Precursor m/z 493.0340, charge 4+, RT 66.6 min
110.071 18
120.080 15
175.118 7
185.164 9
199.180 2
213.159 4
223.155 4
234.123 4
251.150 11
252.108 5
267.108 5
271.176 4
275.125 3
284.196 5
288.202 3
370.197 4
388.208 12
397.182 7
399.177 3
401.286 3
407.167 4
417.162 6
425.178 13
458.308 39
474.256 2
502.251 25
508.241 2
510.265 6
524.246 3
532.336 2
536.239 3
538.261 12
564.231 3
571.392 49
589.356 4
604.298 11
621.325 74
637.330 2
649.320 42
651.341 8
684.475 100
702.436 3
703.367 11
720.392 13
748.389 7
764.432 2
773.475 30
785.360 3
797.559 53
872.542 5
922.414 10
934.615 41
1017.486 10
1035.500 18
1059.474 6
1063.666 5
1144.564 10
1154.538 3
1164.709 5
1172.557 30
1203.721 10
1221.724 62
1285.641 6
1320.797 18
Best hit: LHHNFVGTEHILLGLIR
Probability: 99%
Next best: none close
Chemical formula: C91H145N27O22; Monoisotopic mass: 1968.1057 Da; Precursor error: +0.6 ppm; Intensity explained: 82%; Bond coverage: 15 of 16; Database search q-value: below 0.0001; Protein's organism: Staphylococcus aureus
Ion assignments: immonium H = 110.071 | immonium F = 120.080 | y1 = 175.118 | a2 = 223.155 | b2 = 251.150 | int(HN) = 252.108 | int(EH) = 267.108 | y2-17 = 271.176 | int(HH) = 275.125 | int(LLG) = 284.196 | y2 = 288.202 | b3-18 = 370.197 | b3 = 388.208 | int(HNF) = 399.177 | y3 = 401.286 | int(GTEH) = 425.178 | y4 = 458.308 | a4 = 474.256 | b4 = 502.251 | y9^2 = 532.336 | int(HHNF) = 536.239 | y5 = 571.392 | a5 = 621.325 | b5 = 649.320 | y6 = 684.475 | a6 = 720.392 | b6 = 748.389 | y7 = 797.559 | y8 = 934.615 | b9-18 = 1017.486 | b9 = 1035.500 | y9 = 1063.666 | a10 = 1144.564 | b10-18 = 1154.538 | y10 = 1164.709 | b10 = 1172.557 | y11-18 = 1203.721 | y11 = 1221.724 | b11 = 1285.641 | y12 = 1320.797

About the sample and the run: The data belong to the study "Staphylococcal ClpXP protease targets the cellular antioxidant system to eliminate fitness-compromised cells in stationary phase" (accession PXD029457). Material from Staphylococcus aureus was analysed. The proteins had been digested by trypsin. Instrument: Orbitrap Fusion Lumos.